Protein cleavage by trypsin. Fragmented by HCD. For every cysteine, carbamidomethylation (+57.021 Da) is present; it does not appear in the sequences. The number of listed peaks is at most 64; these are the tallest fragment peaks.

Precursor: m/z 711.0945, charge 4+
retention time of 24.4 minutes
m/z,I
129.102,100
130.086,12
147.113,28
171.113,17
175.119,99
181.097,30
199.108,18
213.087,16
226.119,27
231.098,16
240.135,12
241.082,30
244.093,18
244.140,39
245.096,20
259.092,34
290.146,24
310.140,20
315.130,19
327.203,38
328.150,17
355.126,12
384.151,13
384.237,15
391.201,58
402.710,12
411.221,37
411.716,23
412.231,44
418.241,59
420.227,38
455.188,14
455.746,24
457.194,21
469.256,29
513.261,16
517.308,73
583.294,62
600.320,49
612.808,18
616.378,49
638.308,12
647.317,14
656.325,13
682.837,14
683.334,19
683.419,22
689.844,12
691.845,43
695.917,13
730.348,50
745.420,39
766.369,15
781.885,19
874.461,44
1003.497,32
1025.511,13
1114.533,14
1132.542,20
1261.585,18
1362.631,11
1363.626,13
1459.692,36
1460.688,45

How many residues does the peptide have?
Residues: 27.

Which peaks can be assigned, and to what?
175.119 -> y1, 290.146 -> y2, 418.241 -> y3, 517.308 -> y4, 616.378 -> y5, 745.420 -> y6, 874.461 -> y7, 1003.497 -> y8, 1132.542 -> y9, 1261.585 -> y10, 1362.631 -> y11, 1459.692 -> y12, 730.348 -> y12++, 244.140 -> b2, 412.231 -> b4, 469.256 -> b5, 583.294 -> b6, 420.227 -> b8++, 455.746 -> b9++, 1025.511 -> b10, 513.261 -> b10++, 612.808 -> b13++, 656.325 -> b14++, 691.845 -> b15++, 1114.533 -> y9-H2O, 411.221 -> b8-H2O++, 411.716 -> b8-NH3++, 647.317 -> b14-H2O++, 682.837 -> b15-H2O++, 683.334 -> b15-NH3++, 781.885 -> b17-H2O++, 384.237 -> a4, 171.113 -> PT-CO internal, 181.097 -> PT-H2O internal, 199.108 -> PT internal, 213.087 -> TE-H2O internal, 226.119 -> PAG internal, 231.098 -> TE internal, 241.082 -> EE-H2O internal, 244.093 -> ADG internal, 259.092 -> EE internal, 310.140 -> PTE-H2O internal, 315.130 -> QAD internal, 328.150 -> PTE internal, 457.194 -> PTEE internal, 1363.626 -> y11 isotope, 1460.688 -> y12 isotope

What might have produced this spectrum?
RSPAGNKQADGAASAPTEEEEEVVKDR
Probability: 0.99

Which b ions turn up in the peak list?
b2, b4, b5, b6, b8, b9, b10, b13, b14 and b15.